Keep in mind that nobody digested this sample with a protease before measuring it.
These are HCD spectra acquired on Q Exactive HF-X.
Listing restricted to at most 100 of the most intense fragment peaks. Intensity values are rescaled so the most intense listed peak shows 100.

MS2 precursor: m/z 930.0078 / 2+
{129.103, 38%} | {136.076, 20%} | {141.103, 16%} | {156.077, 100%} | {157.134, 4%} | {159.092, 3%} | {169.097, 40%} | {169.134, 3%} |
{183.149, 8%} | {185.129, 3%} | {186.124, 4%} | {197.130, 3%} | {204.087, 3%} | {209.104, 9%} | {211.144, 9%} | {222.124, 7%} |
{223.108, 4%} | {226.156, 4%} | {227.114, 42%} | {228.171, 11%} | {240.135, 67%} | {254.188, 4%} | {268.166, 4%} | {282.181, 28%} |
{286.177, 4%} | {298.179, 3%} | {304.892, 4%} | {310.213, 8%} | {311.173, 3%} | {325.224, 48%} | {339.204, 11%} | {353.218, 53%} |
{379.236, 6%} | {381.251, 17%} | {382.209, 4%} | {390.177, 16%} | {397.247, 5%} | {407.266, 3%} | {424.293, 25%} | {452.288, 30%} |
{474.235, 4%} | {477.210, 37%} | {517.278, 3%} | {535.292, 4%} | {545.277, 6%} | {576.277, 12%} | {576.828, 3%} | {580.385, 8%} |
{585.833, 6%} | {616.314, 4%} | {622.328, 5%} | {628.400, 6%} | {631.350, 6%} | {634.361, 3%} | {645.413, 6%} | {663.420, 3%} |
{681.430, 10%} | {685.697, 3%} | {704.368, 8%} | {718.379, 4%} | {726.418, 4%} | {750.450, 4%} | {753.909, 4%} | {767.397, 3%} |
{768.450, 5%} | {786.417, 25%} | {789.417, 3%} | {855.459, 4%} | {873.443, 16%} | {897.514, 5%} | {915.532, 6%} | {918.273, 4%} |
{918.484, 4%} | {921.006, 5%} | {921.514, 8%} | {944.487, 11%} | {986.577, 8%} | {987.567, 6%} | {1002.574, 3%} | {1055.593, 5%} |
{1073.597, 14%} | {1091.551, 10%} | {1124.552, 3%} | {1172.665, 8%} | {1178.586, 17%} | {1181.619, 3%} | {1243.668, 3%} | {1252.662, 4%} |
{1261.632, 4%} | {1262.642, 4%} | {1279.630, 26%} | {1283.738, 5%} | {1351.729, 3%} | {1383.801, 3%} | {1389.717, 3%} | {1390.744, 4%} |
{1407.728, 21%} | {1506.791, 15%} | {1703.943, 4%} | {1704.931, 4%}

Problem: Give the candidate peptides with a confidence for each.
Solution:
  APAIVKTSFASPLVSYAH, probability 0.99

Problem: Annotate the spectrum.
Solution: 136.08: imm. Y; 141.10: a2; 156.08: y1; 157.13: int AI-CO; 169.10: b2; 183.15: int PL-CO; 185.13: int AI; 209.10: y2-H2O; 211.14: int PL; 222.12: b3-H2O; 227.11: y2; 228.17: int VK; 240.14: b3; 282.18: int PAI; 310.21: int PLV; 325.22: a4; 353.22: b4; 381.25: int PAIV; 390.18: y3; 397.25: int SPLV; 424.29: a5; 452.29: b5; 477.21: y4; 576.28: y5; 576.83: b12-H2O++; 580.39: b6; 585.83: b12++; 631.35: int PLVSYA; 663.42: b7-H2O; 681.43: b7; 704.37: y13++; 726.42: b15-H2O++; 750.45: b8-H2O; 753.91: y14++; 786.42: y7; 873.44: y8; 897.51: b9-H2O; 915.53: b9; 921.01: precursor-H2O++; 921.51: precursor-H2O++ isotope; 944.49: y9; 986.58: b10; 1055.59: b11-H2O; 1073.60: b11; 1091.55: y10; 1178.59: y11; 1261.63: y12-H2O; 1262.64: y12-H2O isotope; 1279.63: y12; 1283.74: b13; 1389.72: y13-H2O; 1407.73: y13; 1506.79: y14; 1703.94: b17